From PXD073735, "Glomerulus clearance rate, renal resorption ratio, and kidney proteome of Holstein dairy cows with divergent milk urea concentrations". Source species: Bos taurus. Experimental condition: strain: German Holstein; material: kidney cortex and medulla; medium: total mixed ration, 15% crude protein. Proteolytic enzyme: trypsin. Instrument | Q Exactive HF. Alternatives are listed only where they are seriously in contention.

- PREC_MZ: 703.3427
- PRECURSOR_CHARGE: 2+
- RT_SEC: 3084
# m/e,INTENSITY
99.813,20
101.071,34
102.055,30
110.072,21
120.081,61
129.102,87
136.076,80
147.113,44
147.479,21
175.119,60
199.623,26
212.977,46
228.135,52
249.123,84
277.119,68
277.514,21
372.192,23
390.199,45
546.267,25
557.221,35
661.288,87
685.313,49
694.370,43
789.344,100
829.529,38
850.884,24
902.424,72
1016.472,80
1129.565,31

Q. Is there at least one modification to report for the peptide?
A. No reportable modification.

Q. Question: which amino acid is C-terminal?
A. R, arginine.

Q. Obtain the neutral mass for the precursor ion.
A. 1404.671 Da; that is (m/z − 1.00728) times 2.

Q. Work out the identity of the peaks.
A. 175.119 -> y1 +R, 546.267 -> y4 +ENQ, 661.288 -> y5 +D, 789.344 -> y6 +Q, 902.424 -> y7 +L, 1016.472 -> y8 +N, 1129.565 -> y9 +L, 277.119 -> b2 +EF, 390.199 -> b3 +L, 372.192 -> b3-18, 102.055 -> a1, 249.123 -> a2, 228.135 -> int. LN, 101.071 -> Imm-Q, 120.081 -> Imm-F

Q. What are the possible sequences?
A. EFLNLQDENQR - fairly high

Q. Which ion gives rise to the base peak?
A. m/z 789.344 is assigned as y6, that is, the last 6 residues (QDENQR), charge 1+.

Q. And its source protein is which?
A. RUN and FYVE domain containing 2 (RUFY2, A0ABI0NMX8), residues 587 to 597.

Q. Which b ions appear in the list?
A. b2 and b3.